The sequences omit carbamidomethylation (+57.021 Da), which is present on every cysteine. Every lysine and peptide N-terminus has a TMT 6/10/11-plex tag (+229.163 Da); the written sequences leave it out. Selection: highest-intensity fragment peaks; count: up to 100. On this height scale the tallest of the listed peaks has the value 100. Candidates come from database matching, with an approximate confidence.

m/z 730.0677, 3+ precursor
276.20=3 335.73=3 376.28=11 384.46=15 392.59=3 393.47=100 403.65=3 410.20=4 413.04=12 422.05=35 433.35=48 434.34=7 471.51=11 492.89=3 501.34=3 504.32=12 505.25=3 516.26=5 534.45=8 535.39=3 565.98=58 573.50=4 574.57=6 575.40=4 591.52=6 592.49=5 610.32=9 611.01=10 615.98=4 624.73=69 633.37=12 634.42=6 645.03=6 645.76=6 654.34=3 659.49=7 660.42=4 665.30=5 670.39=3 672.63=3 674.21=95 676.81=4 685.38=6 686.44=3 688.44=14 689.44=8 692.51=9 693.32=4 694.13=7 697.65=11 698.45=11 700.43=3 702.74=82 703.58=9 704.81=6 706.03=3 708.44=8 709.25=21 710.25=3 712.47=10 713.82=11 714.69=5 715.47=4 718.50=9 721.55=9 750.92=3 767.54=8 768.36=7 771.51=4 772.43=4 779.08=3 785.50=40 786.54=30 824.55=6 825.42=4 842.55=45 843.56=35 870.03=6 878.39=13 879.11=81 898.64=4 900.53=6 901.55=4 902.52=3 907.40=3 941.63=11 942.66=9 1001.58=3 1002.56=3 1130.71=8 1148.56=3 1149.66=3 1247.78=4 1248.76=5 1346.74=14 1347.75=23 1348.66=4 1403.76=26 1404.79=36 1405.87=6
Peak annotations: y6++ 393.47, b11++ 674.21, b12++ 702.74, b10++ 624.73, b9-H2O++ 565.98, y2+ 433.35, y7+ 842.55, y6+ 785.50, y7++ 422.05, b12+ 1403.76, b11+ 1346.74, y5+ 688.44, b16++ 878.39, b4+ 633.37, y8++ 471.51, y1+ 376.28, y8+ 941.63, b5-H2O+ 712.47, y12-H2O++ 692.51, y6-H2O+ 767.54, y3+ 534.45, y5+ isotope 689.44, y2+ isotope 434.34, b7+ 900.53, b4+ isotope 634.42, y4+ 591.52, y11++ 645.03, y7-H2O+ 824.55, b7+ isotope 901.55, y7-H2O+ isotope 825.42, b10+ 1247.78, b9+ 1148.56, b8+ 1001.58, b13++ 750.92, b9+ isotope 1149.66, y3+ isotope 535.39
ID: AGM(+15.99)QPGLTM(+15.99)VVGPPGTGK
Probability correct: 0.99
PTMs: oxidation on M3 and oxidation on M9; Elemental formula: C89[13C]8H164N22[15N]2O28S2; Calculated mass: 2187.1797 Da; Precursor error: +0.7 ppm; Intensity explained: 59%; Cleavages seen: 12 of 17; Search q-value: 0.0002; Species: Homo sapiens

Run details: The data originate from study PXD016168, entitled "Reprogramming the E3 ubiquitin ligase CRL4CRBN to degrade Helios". In terms of species, the sample is from Homo sapiens. The sample: run type: fraction series; strain: Jurkat; material: cells; health: T-cell acute lymphoblastic leukemia cell line; time: 4 hours; tmt channels: vehicle (DMSO) x3, ALV1 1 µM, ALV2 1 µM; fraction: 15. Digested with trypsin. Mass spectrometer Orbitrap Fusion Lumos, fragmentation CID. MS2 resolution: low (0.5 m/z tolerance).